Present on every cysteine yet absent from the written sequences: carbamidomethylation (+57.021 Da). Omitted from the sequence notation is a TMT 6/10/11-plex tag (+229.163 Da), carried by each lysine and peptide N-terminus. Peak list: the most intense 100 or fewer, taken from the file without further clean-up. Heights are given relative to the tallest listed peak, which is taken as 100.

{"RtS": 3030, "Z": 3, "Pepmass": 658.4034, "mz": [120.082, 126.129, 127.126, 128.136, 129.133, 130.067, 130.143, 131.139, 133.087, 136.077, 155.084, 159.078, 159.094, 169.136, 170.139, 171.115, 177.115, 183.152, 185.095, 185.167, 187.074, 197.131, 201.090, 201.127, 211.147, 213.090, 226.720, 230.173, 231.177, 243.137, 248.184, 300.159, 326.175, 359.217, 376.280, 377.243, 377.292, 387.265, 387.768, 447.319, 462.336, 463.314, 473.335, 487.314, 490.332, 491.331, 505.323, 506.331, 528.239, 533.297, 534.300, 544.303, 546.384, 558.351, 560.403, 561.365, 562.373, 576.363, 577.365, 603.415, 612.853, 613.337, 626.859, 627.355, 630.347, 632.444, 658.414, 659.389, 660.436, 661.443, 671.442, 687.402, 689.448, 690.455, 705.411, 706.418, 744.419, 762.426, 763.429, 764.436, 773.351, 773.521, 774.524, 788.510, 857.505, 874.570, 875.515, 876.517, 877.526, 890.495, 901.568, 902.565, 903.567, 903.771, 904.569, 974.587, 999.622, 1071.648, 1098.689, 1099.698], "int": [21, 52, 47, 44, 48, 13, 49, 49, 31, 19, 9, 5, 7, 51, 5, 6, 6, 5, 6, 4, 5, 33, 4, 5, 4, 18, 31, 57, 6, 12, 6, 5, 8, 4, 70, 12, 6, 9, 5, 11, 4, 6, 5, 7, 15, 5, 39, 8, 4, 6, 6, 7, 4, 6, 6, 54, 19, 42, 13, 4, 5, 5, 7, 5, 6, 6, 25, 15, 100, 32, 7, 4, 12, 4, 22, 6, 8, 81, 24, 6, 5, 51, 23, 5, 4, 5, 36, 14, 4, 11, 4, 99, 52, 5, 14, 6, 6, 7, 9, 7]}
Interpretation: FIAVLEPVIGEAEK 0.99
Modified residues: only the fixed ones
Theoretical neutral mass: 1972.1651 Da
Precursor error: +11.8 ppm
Intensity explained: 79%
Protein match: La protein 1 (LA1, Q93ZV7)
Protein positions: 371-384
Ion assignments: 376.280 (y1); 505.323 (y2); 576.363 (y3); 705.411 (y4); 762.426 (y5); 875.515 (y6); 974.587 (y7); 1071.648 (y8); 377.243 (b1); 490.332 (b2); 561.365 (b3); 660.436 (b4); 773.521 (b5); 902.565 (b6); 999.622 (b7); 1098.689 (b8); 487.314 (y2-H2O); 558.351 (y3-H2O); 687.402 (y4-H2O); 744.419 (y5-H2O); 857.505 (y6-H2O); 462.336 (a2); 632.444 (a4); 874.570 (a6); 159.078 (int(GE-CO)); 169.136 (int(PV-CO)); 171.115 (int(AV)); 187.074 (int(GE)); 197.131 (int(PV)); 201.090 (int(EA)); 243.137 (int(LE)); 300.159 (int(IGE)); 326.175 (int(EPV)); 120.082 (immonium F); 230.173 (tag ion); 126.129 (reporter); 127.126 (reporter); 128.136 (reporter); 129.133 (reporter); 130.143 (reporter); 131.139 (reporter); 170.139 (int(PV-CO) iso1); 231.177 (tag ion iso1); 491.331 (b2 iso1); 506.331 (y2 iso1); 562.373 (b3 iso1); 577.365 (y3 iso1); 661.443 (b4 iso1); 706.418 (y4 iso1); 763.429 (y5 iso1); 764.436 (y5 iso2); 774.524 (b5 iso1); 876.517 (y6 iso1); 877.526 (y6 iso2); 903.567 (b6 iso1); 904.569 (b6 iso2); 1099.698 (b8 iso1)

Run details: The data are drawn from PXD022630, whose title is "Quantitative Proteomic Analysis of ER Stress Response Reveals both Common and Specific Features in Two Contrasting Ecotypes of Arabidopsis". The sample material stems from Arabidopsis thaliana. The sample: material: whole seedlings. Cleavage enzyme: trypsin. Mass spectrometer: Q Exactive. Fragmentation method: HCD.